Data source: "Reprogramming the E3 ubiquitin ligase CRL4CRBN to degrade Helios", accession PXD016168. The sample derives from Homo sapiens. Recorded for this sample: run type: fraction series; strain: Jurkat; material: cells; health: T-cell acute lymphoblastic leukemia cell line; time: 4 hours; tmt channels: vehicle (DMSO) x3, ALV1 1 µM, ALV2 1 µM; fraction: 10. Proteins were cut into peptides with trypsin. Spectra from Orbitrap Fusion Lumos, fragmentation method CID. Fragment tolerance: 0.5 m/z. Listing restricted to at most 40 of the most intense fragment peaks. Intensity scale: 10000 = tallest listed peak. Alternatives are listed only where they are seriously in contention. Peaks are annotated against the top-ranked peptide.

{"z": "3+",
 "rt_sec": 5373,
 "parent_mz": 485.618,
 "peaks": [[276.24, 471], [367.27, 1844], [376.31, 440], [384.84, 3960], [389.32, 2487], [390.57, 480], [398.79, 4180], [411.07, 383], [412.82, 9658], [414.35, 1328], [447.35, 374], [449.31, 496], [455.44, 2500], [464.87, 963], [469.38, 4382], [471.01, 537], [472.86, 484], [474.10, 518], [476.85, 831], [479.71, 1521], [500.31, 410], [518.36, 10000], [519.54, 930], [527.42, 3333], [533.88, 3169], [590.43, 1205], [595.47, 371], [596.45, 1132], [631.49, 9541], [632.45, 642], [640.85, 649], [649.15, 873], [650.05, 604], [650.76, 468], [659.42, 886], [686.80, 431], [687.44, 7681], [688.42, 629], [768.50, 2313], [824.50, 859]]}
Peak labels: 518.36 [y4], 412.82 [b5(2+)], 631.49 [y5], 687.44 [b4], 469.38 [b6(2+)], 384.84 [y6(2+)], 527.42 [b3], 533.88 [b7(2+)], 389.32 [y3], 768.50 [y6], 479.71 [precursor-H2O(3+)], 414.35 [b2], 590.43 [b8(2+)], 464.87 [y7(2+)], 519.54 [y4 iso1], 659.42 [a4], 824.50 [b5], 640.85 [b9(2+)], 632.45 [y5 iso1], 688.42 [b4 iso1], 276.24 [y2], 500.31 [y4-H2O]
Peptide: (tmt)-LALC(cam)HLELTR (prob. 99%)
Modifications: a TMT 6/10/11-plex tag on the N-terminus and carbamidomethylation on C4; Chemical formula: C61[13C]4H112N17[15N]O17S; Calculated mass: 1453.8278 Da; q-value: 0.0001; Protein match: F-BAR domain only protein 1 (FCHO1, O14526); Residues: 81-90; Order not shown by the fragments: L1-A2